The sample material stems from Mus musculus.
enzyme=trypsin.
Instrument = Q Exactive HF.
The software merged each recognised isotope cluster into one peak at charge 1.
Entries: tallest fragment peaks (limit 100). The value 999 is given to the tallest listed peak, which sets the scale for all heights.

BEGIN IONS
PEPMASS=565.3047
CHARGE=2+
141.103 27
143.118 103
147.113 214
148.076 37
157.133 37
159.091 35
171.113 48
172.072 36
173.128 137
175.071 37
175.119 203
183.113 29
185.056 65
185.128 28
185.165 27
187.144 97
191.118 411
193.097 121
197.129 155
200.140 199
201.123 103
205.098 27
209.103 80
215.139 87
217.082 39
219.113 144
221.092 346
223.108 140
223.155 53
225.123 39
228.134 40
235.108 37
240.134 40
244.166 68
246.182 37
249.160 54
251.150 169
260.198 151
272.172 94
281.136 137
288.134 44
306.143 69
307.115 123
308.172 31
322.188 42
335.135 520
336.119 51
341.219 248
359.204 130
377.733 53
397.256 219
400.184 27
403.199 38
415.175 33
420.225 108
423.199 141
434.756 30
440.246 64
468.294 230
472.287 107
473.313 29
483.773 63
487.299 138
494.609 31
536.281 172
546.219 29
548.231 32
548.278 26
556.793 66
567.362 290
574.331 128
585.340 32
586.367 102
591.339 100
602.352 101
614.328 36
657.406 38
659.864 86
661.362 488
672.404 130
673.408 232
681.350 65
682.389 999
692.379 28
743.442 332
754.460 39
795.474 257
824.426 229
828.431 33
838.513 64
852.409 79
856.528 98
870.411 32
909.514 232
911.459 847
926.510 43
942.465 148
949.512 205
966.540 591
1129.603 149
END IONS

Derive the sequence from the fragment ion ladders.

For the precursor at m/z 565.3047 in charge state 2+, the neutral mass is 1128.595 Da.

Starting from water plus a proton (19.018), the y series reads from the C-terminus:
y1 147.113: +128.095 = K
y2 260.198: +113.085 = L/I
y3 397.256: +137.058 = H
y4 468.294: +71.038 = A
y5 567.362: +99.068 = V
y6 682.389: +115.027 = D
y7 795.474: +113.085 = L/I
y8 909.514: +114.040 = N
y9 966.540: +57.026 = G
Between the last y ion and the whole peptide (MH+): 163.06 = Y

b series (read from the N-terminus; start 1.007, a proton):
b2 221.092: +220.085 = a gap that could be G + Y
b3 335.135: +114.043 = N
b 870.411: +535.276 = an unread stretch
Whole peptide (MH+, less water) minus the last b ion: 241.18 = a gap that could be K + L/I

Spectrum assigned to YGNIDVAHLK (calc. 1128.593 Da). Caveat: nothing in these steps tells L from I.

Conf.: 0.99
Peak identities:
147.113 y1
193.097 a2
221.092 b2
260.198 y2
308.172 internal-VAH
322.188 internal-AHL
335.135 b3
397.256 y3
400.184 internal-GNID
423.199 internal-DVAH
468.294 y4
483.773 y9(2+)
546.219 b5-17
556.793 precursor-17(2+)
567.362 y5
682.389 y6
795.474 y7
852.409 b8-18
870.411 b8
909.514 y8
949.512 y9-17
966.540 y9
1129.603 precursor